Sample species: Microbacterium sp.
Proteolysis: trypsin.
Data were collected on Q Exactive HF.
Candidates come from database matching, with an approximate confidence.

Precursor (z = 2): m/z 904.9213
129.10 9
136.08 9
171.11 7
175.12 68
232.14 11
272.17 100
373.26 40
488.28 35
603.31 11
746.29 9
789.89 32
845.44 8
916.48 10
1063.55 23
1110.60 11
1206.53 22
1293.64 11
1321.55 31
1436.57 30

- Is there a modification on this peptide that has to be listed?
  No, none to report.

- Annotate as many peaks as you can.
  {"y1 +R": 175.12, "y3 +VV": 373.26, "y4 +D": 488.28, "y5 +D": 603.31, "y7 +LE": 845.44, "y8 +A": 916.48, "y9 +F": 1063.55, "y11 +TE": 1293.64, "y13++ +ER": 789.89, "b6": 746.29, "b10": 1206.53, "b11 +D": 1321.55, "b12 +D": 1436.57}

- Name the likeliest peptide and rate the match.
  DDERTEFALEDDVVR
Probability correct: 99%

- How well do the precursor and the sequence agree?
  The deviation from the calculated m/z of 904.9185 is +3.1 ppm.

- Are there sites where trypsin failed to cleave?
  1 (after R4).

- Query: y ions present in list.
  y1, y3, y4, y5, y7, y8, y9, y11 and y13.

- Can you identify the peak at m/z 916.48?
  m/z: 916.48 | Ion: y8 | Description: the last 8 residues (ALEDDVVR), charge 1+